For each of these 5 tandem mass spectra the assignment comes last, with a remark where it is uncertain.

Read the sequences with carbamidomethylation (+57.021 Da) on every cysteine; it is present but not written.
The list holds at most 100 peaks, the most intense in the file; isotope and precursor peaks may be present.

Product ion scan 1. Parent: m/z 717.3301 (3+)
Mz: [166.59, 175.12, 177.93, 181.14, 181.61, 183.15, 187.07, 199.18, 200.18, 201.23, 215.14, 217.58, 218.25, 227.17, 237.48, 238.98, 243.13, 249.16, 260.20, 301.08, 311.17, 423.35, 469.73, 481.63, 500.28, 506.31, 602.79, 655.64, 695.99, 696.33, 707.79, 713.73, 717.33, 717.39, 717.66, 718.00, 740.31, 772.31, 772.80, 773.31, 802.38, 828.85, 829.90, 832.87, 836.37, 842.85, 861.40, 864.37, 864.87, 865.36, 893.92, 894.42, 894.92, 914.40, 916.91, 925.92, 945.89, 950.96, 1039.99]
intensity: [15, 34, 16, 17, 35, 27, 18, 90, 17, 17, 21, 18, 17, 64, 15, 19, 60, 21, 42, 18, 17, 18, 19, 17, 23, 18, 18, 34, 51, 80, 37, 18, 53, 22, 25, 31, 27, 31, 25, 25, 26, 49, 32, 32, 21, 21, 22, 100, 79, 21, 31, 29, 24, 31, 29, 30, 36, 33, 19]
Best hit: ADLEM(+15.99)QIESLTEELAYLK plus a calcium ion in place of two protons (+37.947 Da), site not determined
ID confidence: less likely, 25%
Observed mass: 2148.968 Da
Identified fragments: 696.33 (p-CH4SO 3+ iso1), 717.33 (p 3+), 695.99 (p-CH4SO 3+), 260.20 (y2), 718.00 (p 3+ iso2), 893.92 (y15-CH4SO 2+), 925.92 (y15 2+), 894.42 (y15-CH4SO 2+ iso1), 916.91 (y15-H2O 2+), 717.66 (p 3+ iso1), 894.92 (y15-CH4SO 2+ iso2), 861.40 (y14 2+), 1039.99 (y17 2+), 602.79 (y10 2+), 187.07 (b2)

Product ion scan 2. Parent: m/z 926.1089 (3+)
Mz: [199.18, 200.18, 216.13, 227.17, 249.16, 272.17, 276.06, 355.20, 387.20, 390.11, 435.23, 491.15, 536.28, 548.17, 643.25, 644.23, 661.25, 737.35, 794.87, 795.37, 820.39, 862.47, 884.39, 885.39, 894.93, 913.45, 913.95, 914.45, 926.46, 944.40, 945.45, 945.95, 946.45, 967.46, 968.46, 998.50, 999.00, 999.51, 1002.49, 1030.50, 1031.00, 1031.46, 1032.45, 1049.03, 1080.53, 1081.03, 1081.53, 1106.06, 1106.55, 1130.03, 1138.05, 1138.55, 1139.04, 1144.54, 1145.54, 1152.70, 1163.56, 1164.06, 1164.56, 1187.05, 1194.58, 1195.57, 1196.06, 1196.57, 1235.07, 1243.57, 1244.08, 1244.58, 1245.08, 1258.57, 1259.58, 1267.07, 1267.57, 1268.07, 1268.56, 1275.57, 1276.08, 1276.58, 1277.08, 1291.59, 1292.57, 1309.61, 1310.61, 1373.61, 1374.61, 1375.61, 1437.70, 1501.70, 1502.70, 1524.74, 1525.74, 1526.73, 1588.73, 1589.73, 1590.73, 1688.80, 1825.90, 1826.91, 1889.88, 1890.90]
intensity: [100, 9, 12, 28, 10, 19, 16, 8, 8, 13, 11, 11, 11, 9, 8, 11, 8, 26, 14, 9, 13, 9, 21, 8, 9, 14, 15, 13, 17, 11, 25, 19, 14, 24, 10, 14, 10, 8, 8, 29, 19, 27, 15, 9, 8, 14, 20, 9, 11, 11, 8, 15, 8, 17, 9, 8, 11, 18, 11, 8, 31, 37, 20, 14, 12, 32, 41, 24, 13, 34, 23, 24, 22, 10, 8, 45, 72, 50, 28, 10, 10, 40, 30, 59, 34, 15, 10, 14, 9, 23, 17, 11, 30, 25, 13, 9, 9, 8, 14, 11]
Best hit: IICDNTGITTVSKN(+0.98)NIFM(+15.99)SNTYPR
ID confidence: highly likely, 90%
Other contenders: IICDNTGITTVSKNN(+0.98)IFM(+15.99)SNTYPR [less likely, 5%]
The peaks do not settle the modification site.
Mass error: -5.7 ppm
Observed mass: 2775.305 Da
Identified fragments (first sequence): 199.18 (a2), 1276.08 (y22 2+ iso1), 1373.61 (y11), 1276.58 (y22 2+ iso2), 1275.57 (y22 2+), 1244.08 (y22-CH4SO 2+ iso1), 1309.61 (y11-CH4SO), 1195.57 (y21 2+), 1374.61 (y11 iso1), 1258.57 (y10), 1243.57 (y22-CH4SO 2+), 1194.58 (y10-CH4SO), 1310.61 (y11-CH4SO iso1), 1588.73 (y13), 1030.50 (y18 2+), 227.17 (b2), 1277.08 (y22 2+ iso3), 1031.46 (y8), 737.35 (y6), 945.45 (y16 2+), 1589.73 (y13 iso1), 1244.58 (y22-CH4SO 2+ iso2), 1267.07 (y22-NH3 2+), 967.46 (y8-CH4SO), 1259.58 (y10 iso1), 1524.74 (y13-CH4SO), 1267.57 (y22-NH3 2+ iso1), 884.39 (y7), 1081.53 (y19 2+ iso1), 1196.06 (y21 2+ iso1), 1031.00 (y18 2+ iso1), 945.95 (y16 2+ iso1), 272.17 (y2), 1164.06 (y21-CH4SO 2+ iso1), 1144.54 (y9), 1525.74 (y13-CH4SO iso1), 276.06 (internal CD), 913.95 (y16-CH4SO 2+ iso1), 1375.61 (y11 iso2), 1138.55 (y20 2+ iso1), 794.87 (y13 2+), 1501.70 (y12), 1081.03 (y19 2+), 998.50 (y18-CH4SO 2+), 1889.88 (y16), 913.45 (y16-CH4SO 2+), 946.45 (y16 2+ iso2), 1196.57 (y21 2+ iso2), 390.11 (internal CDN), 914.45 (y16-CH4SO 2+ iso2), 820.39 (y7-CH4SO), 1590.73 (y13 iso2), 1245.08 (y22-CH4SO 2+ iso3), 216.13 (internal SK), 491.15 (internal CDNT), 1526.73 (y13-CH4SO iso2), 536.28 (y4), 435.23 (y3), 1163.56 (y21-CH4SO 2+), 1890.90 (y16 iso1), 1164.56 (y21-CH4SO 2+ iso2), 1268.07 (y22-NH3 2+ iso2), 999.00 (y18-CH4SO 2+ iso1), 968.46 (y8-CH4SO iso1), 1437.70 (y12-CH4SO), 200.18 (a2 iso1), 1502.70 (y12 iso1), 1145.54 (y9 iso1), 795.37 (y13 2+ iso1), 1049.03 (y19-CH4SO 2+), 894.93 (y15 2+), 1825.90 (y16-CH4SO), 387.20 (b3), 885.39 (y7 iso1), 1139.04 (y20 2+ iso2), 1187.05 (y21-NH3 2+), 999.51 (y18-CH4SO 2+ iso2), 1826.91 (y16-CH4SO iso1), 1138.05 (y20 2+)

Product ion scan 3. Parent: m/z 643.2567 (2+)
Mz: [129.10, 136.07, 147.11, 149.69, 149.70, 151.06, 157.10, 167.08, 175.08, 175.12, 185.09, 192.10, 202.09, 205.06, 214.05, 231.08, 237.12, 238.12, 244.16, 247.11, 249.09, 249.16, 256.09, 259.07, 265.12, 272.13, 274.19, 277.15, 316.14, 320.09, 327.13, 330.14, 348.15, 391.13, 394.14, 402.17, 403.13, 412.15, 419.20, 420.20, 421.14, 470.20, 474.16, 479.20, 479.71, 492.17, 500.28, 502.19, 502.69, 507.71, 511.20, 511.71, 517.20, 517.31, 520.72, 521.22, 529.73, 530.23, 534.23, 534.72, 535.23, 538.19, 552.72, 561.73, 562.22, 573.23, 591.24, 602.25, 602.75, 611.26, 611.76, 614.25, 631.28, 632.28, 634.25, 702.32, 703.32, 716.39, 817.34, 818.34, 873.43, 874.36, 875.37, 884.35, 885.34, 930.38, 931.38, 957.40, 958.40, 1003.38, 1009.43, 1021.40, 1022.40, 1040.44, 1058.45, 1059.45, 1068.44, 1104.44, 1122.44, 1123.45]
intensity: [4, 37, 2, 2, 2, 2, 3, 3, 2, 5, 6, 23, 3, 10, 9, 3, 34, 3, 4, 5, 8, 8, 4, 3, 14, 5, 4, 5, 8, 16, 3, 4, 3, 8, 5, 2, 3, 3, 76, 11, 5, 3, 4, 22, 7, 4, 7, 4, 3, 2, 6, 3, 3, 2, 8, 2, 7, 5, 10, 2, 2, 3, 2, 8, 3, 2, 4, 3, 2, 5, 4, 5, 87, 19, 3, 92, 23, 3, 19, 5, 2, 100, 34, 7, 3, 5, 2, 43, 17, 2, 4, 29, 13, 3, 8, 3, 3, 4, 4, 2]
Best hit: YTM(+15.99)GDAPDFD(-18.01)R
ID confidence: highly likely, 90%
Mass error: -7.2 ppm
Observed mass: 1284.499 Da
Identified fragments: 874.36 (y8), 702.32 (y6), 631.28 (y5), 419.20 (y3), 957.40 (y9-CH4SO), 136.07 (imm(Y)), 237.12 (a2), 875.37 (y8 iso1), 1021.40 (y9), 703.32 (y6 iso1), 479.20 (y9-CH4SO 2+), 632.28 (y5 iso1), 817.34 (y7), 958.40 (y9-CH4SO iso1), 320.09 (internal M(+15.99)GD), 265.12 (b2), 1022.40 (y9 iso1), 420.20 (y3 iso1), 534.23 (y4), 205.06 (internal M(+15.99)G), 391.13 (internal M(+15.99)GDA), 1058.45 (y10-CH4SO), 249.09 (internal TM(+15.99)), 561.73 (y10 2+), 316.14 (y5 2+), 479.71 (y9-CH4SO 2+ iso1), 529.73 (y10-CH4SO 2+), 511.20 (y9 2+), 272.13 (y2), 247.11 (b2-H2O), 175.12 (y1), 530.23 (y10-CH4SO 2+ iso1), 818.34 (y7 iso1), 614.25 (y5-NH3), 421.14 (internal TM(+15.99)GD), 611.26 (p-CH4SO 2+), 394.14 (b3-H2O), 502.19 (y9-H2O 2+), 1122.44 (y10), 611.76 (p-CH4SO 2+ iso1), 591.24 (b6-CH4SO), 1104.44 (y10-H2O), 511.71 (y9 2+ iso1), 634.25 (p-H2O 2+), 412.15 (b3), 231.08 (internal TM(+15.99)-H2O), 1059.45 (y10-CH4SO iso1), 517.20 (y4-NH3), 502.69 (y9-H2O 2+ iso1), 238.12 (a2 iso1), 348.15 (b3-CH4SO), 562.22 (y10 2+ iso1), 402.17 (y3-NH3), 535.23 (y4 iso1), 1003.38 (y9-H2O), 552.72 (y10-H2O 2+), 1123.45 (y10 iso1)

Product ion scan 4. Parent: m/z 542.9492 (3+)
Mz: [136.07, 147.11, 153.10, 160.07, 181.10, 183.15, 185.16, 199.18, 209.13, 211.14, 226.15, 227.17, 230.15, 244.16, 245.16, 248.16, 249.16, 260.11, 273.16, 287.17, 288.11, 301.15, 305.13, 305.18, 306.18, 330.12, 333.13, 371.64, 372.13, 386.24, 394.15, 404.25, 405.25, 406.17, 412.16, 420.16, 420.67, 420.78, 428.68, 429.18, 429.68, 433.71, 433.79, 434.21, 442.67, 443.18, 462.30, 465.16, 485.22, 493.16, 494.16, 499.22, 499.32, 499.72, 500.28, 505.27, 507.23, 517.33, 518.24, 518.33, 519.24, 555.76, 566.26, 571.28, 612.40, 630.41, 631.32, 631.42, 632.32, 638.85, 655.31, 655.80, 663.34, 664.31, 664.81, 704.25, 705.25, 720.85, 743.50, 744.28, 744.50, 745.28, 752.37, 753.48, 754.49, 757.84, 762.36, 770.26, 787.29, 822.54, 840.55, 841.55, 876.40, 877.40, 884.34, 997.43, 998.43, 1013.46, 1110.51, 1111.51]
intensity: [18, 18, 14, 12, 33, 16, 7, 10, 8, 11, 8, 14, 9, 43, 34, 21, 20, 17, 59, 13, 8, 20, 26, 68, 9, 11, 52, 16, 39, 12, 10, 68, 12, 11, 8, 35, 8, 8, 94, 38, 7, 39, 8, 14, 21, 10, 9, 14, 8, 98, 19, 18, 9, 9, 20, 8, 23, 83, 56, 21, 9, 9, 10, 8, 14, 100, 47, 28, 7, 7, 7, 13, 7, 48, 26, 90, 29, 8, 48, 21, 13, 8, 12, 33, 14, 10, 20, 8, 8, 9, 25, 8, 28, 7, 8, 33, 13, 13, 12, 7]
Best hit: no reliable match
Observed mass: 1625.826 Da

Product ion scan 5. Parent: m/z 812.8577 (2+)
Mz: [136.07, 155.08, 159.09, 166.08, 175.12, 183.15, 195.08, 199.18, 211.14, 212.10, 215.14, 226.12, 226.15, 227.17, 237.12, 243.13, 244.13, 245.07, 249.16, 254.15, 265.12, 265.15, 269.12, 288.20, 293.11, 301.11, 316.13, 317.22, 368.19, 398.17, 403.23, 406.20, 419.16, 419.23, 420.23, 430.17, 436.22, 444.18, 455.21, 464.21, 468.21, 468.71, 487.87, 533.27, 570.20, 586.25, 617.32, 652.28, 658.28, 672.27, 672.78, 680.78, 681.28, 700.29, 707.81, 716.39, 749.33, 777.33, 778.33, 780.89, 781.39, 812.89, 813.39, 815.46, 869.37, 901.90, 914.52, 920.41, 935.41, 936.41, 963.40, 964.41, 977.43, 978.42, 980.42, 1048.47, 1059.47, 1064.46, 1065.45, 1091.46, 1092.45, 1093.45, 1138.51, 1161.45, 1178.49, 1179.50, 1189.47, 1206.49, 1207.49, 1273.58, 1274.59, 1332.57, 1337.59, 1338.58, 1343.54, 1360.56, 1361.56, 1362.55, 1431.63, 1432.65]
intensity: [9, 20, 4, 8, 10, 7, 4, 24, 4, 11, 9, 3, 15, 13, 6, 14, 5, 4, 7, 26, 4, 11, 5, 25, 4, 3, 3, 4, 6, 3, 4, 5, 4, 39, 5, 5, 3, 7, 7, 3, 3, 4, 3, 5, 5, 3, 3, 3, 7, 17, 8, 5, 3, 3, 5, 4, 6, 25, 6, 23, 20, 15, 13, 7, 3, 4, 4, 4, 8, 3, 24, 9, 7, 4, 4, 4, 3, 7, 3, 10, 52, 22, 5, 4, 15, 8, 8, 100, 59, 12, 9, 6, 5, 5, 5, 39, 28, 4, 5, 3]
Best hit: DGDRFWWENPGVF
ID confidence: almost certain, 99%
Mass error: -6.0 ppm
Observed mass: 1623.701 Da
Identified fragments: 1206.49 (b9), 1207.49 (b9 iso1), 1092.45 (b8), 419.23 (y4), 1360.56 (b11), 1361.56 (b11 iso1), 254.15 (internal PGV), 777.33 (b6), 963.40 (b7), 1093.45 (b8 iso1), 155.08 (internal PG), 672.27 (b11-NH3 2+), 1178.49 (a9), 212.10 (internal NP), 265.15 (y2), 964.41 (b7 iso1), 166.08 (y1), 1179.50 (a9 iso1), 935.41 (a7), 1189.47 (b9-NH3), 672.78 (b11-NH3 2+ iso1), 1064.46 (a8), 444.18 (b4), 749.33 (a6), 778.33 (b6 iso1), 1332.57 (a11), 368.19 (internal NPGV), 269.12 (internal NPG), 1343.54 (b11-NH3), 420.23 (y4 iso1), 680.78 (b11 2+), 430.17 (internal WEN), 159.09 (imm(W)), 936.41 (a7 iso1), 681.28 (b11 2+ iso1), 316.13 (internal WE), 398.17 (internal ENPG), 1065.45 (a8 iso1)

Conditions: The biological material was derived from Mus musculus. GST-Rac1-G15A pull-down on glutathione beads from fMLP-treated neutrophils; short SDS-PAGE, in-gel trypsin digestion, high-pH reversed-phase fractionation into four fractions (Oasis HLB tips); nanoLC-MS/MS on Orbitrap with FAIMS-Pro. Recorded for this sample: material: neutrophils; treatment: fMLP; bait GST-Rac1-G15A; extract: GST-Rac1-G15A pull-down, high-pH reversed-phase fractions. For digestion, trypsin was used. MS2 spectra: HCD, acquired on Orbitrap Fusion Lumos.